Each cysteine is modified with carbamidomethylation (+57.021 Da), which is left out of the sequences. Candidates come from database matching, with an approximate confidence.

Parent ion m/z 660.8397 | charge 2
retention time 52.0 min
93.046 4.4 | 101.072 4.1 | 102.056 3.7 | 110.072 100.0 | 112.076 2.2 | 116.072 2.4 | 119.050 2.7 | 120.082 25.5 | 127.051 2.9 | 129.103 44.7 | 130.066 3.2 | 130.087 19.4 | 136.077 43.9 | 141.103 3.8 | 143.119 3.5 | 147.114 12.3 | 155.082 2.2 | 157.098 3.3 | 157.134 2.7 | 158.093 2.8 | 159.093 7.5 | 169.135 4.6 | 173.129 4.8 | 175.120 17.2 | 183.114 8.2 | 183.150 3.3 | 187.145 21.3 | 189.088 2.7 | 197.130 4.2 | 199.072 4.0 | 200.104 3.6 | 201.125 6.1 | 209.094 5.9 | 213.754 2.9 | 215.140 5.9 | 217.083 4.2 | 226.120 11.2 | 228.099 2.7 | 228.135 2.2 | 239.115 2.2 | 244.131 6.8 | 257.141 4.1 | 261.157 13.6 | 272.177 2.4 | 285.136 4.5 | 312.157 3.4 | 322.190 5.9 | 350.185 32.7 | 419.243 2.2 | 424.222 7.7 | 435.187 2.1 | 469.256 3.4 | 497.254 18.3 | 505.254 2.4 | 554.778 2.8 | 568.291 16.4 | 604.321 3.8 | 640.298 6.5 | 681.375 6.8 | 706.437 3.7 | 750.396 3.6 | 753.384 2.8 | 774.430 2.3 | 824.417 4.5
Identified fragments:
147.114  y1
261.157  y2
424.222  y3
640.298  y5
753.384  y6
824.417  y7
554.778  y9(2+)
350.185  b3
497.254  b4
568.291  b5
681.375  b6
129.103  y1-18
130.087  y1-17
244.131  y2-17
750.396  b7-18
322.190  a3
469.256  a4
173.129  internal-IS-28
183.114  internal-IS-18
189.088  internal-SE-28
199.072  internal-SE-18
201.125  internal-IS
217.083  internal-SE
257.141  internal-HF-28
285.136  internal-HF
102.056  E immonium
110.072  H immonium
120.082  F immonium
136.077  Y immonium
Candidates, best first:
#1 (fo)-ALHFAISEYNK (85%)
PTMs: formylation on the N-terminus; Chemical formula: C61H89N15O18; Share of listed intensity explained: 73%; Backbone bonds with an ion: 8 of 10; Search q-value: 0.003; Stretches of unproven order: A1-L2, S7-E8

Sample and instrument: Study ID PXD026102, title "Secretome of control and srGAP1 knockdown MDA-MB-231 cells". The analysed material came from Homo sapiens. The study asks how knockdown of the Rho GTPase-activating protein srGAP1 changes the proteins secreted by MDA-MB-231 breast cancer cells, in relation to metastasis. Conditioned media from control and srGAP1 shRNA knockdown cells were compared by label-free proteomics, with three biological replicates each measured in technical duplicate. Experimental condition: strain: MDA-MB-231; material: conditioned medium (secretome); health: breast cancer; time: 48 h conditioning. The peptides come from proteins digested with trypsin. Instrument for these spectra: Q Exactive HF.